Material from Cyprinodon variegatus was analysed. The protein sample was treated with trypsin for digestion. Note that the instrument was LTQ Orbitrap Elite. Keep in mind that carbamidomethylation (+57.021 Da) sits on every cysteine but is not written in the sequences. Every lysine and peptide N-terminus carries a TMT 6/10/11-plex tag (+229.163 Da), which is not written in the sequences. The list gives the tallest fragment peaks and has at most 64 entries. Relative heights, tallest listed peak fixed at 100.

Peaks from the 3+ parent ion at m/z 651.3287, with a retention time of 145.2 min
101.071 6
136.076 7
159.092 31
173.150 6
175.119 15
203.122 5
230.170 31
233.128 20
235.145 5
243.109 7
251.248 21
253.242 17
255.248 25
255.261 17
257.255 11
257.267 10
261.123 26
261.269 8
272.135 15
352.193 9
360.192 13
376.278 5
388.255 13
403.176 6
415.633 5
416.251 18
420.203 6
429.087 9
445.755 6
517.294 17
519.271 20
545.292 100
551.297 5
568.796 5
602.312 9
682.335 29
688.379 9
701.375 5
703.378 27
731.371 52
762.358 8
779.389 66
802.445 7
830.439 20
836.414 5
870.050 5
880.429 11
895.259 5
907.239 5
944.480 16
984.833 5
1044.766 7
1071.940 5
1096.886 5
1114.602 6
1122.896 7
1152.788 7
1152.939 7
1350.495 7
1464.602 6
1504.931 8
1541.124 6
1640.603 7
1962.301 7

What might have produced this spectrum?
1. WEWVNQTPYVMNR: near certain, 99%

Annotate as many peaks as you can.
175.119 [y1], 420.203 [y3], 519.271 [y4], 682.335 [y5], 779.389 [y6], 880.429 [y7], 416.251 [b1], 545.292 [b2], 731.371 [b3], 830.439 [b4], 944.480 [b5], 272.135 [y2-NH3], 403.176 [y3-NH3], 762.358 [y6-NH3], 388.255 [a1], 517.294 [a2], 703.378 [a3], 802.445 [a4], 233.128 [internal PY-CO], 243.109 [internal NQ], 261.123 [internal PY], 360.192 [internal PYV], 101.071 [Q immonium], 136.076 [Y immonium], 159.092 [W immonium], 230.170 [cleaved tag]

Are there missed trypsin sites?
None were missed.